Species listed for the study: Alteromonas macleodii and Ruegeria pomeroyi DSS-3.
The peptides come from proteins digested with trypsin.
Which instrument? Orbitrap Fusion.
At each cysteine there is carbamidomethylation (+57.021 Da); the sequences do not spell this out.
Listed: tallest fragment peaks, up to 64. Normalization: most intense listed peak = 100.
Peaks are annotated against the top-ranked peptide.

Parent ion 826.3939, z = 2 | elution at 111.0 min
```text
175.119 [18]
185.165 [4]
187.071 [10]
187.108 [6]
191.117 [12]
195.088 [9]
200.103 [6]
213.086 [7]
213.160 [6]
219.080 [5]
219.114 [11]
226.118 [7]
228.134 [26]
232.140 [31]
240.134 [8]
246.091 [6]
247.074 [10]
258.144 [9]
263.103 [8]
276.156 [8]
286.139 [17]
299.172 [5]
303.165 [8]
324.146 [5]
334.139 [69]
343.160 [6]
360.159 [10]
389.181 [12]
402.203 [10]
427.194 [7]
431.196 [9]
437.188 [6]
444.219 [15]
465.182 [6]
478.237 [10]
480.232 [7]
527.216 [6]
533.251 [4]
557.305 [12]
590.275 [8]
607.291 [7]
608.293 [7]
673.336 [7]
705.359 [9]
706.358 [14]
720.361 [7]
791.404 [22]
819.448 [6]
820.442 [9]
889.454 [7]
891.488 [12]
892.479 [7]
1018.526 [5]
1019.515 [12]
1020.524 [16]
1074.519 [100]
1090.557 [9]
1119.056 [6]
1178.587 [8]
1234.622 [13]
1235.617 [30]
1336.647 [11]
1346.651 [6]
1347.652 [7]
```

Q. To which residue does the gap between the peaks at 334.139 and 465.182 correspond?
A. Peak-to-peak difference 131.043; matches methionine (M), residue mass 131.040.

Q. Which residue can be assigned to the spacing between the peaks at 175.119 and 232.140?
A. It works out to 57.021, which fits glycine (G) (residue mass 57.021).

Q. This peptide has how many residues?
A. It has 15 residues.

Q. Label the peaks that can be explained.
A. 175.119 y1; 187.071 int(AD); 191.117 a2; 213.086 int(PD); 219.080 int(DM-28); 219.114 b2; 232.140 y2; 247.074 int(DM); 263.103 int(FD); 334.139 b3; 360.159 int(DML); 427.194 y4-17; 437.188 a4; 444.219 y4; 465.182 b4; 480.232 y9-18^2; 557.305 y5; 720.361 y6; 791.404 y7; 1074.519 y10

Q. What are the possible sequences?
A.
- AFDMLPADAYLPDGR, 0.99

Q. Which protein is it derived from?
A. Alkyl hydroperoxide reductase C (SPO3383, Q5LN29, Ruegeria pomeroyi), residues 107 to 121.

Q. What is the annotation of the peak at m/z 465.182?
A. The ion b4 accounts for m/z 465.182: the first 4 residues (AFDM), charge 1+.

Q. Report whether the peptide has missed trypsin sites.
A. None.

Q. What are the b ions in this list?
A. b2, b3 and b4.